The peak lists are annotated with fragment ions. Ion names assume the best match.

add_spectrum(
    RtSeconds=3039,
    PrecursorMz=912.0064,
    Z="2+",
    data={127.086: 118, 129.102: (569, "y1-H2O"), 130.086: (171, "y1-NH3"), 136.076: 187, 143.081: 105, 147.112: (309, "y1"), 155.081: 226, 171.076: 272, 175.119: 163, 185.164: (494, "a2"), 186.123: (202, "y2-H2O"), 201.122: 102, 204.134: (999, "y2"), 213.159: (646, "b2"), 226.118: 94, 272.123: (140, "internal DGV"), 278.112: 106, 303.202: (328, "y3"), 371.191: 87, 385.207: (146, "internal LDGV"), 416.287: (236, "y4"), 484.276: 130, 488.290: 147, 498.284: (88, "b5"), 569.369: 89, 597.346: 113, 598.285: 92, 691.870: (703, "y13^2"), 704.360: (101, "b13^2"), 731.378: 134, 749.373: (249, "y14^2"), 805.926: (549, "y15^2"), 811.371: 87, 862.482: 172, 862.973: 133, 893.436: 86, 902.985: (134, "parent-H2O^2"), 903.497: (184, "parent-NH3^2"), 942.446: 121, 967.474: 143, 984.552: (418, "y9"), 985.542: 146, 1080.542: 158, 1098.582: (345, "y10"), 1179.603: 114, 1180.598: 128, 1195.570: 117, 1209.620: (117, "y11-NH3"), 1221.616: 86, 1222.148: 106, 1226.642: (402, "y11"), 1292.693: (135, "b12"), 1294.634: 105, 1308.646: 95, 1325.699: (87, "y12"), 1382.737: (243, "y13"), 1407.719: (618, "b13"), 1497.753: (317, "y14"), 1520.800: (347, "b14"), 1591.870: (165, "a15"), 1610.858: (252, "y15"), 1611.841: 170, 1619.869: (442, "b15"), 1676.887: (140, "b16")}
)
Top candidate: VLLDGVQNPRAEDLVGK, probability 0.99
Elemental formula: C79H135N23O26 | Precursor error: +1.9 ppm | Cleavages seen: 12 of 16 | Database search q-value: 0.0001 | Source protein: Complement C3 (C3, P01024) | Protein's organism: Homo sapiens | Residues the ladder does not order: V1-L2, P9-E12

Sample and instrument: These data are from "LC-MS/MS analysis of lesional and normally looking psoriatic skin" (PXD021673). Sample origin: Homo sapiens. Experimental condition: material: healthy skin; clinical group: healthy volunteer. Proteins were cut into peptides with trypsin. Recorded with HCD fragmentation (instrument: Q Exactive).